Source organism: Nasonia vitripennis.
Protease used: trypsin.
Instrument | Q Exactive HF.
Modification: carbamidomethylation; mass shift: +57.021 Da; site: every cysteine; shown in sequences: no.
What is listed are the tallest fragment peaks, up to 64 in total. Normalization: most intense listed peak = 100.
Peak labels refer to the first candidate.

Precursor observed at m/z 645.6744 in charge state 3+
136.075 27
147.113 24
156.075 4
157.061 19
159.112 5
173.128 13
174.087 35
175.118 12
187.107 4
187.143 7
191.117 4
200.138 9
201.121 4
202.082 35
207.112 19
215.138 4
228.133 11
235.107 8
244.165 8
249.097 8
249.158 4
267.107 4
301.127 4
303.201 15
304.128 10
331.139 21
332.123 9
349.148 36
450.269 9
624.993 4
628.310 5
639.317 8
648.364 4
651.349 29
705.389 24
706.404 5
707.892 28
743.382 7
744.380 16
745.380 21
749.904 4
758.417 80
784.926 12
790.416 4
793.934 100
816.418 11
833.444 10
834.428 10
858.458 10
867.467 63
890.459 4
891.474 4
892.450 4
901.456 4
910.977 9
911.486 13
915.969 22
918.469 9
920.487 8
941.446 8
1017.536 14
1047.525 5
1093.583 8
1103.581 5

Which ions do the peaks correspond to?
mz,ion
147.113,y1
174.087,a2
187.143,int TL-CO
202.082,b2
207.112,int SF-CO
215.138,int TL
235.107,int SF
303.201,y3
331.139,b3-H2O
332.123,b3-NH3
349.148,b3
450.269,y4
648.364,y6
651.349,y12++
705.389,y7
707.892,y13++
743.382,b14++
749.904,y14-NH3++
758.417,y14++
784.926,y15-H2O++
790.416,b7
793.934,y15++
816.418,y8-NH3
833.444,y8
858.458,y16-H2O++
867.467,y16++
901.456,b8-NH3
910.977,y17++
911.486,y17++ iso1
918.469,b8
920.487,y9
1017.536,y10

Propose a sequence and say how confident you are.
NSFATLRQPSQGPTFGVK - secure, 99%

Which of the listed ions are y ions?
y1, y3, y4, y6, y7, y8, y9, y10, y12, y13, y14, y15, y16 and y17.

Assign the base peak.
m/z 793.934: y15++, the last 15 residues (ATLRQPSQGPTFGVK), charge 2+.

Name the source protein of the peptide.
C-1-tetrahydrofolate synthase, cytoplasmic (A0A7M7QCK2), residues 420 to 437 (other genes whose proteins hold it: 1).

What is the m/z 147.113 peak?
You are looking at y1 at m/z 147.113, which corresponds to the last residue (K), charge 1+.